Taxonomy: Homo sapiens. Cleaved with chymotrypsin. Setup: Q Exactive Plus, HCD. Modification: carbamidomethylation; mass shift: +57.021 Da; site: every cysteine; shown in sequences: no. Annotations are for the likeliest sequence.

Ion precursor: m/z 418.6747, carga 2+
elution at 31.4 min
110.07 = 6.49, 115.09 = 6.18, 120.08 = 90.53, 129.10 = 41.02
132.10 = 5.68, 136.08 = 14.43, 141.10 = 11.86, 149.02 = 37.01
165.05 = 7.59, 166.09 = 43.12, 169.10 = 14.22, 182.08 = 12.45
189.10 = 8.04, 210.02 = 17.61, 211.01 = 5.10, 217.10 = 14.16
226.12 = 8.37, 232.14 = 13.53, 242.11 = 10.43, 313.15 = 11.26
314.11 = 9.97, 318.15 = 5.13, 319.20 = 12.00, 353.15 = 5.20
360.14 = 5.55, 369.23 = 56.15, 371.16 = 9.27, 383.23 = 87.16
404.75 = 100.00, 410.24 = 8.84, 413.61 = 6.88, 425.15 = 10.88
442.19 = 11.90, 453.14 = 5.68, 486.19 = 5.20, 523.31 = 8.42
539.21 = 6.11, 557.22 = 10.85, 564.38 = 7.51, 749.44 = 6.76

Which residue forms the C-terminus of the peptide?
F (phenylalanine).

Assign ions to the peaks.
mz,ion
120.08,F immonium
141.10,a2
166.09,y1
169.10,b2
226.12,b3
242.11,int PGS
313.15,b4
371.16,int PGSE
442.19,b5
539.21,b6-H2O
557.22,b6

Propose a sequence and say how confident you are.
- APGSEDNF: 99%

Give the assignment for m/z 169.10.
m/z 169.10 corresponds to b2, i.e. the first 2 residues (AP), charge 1+.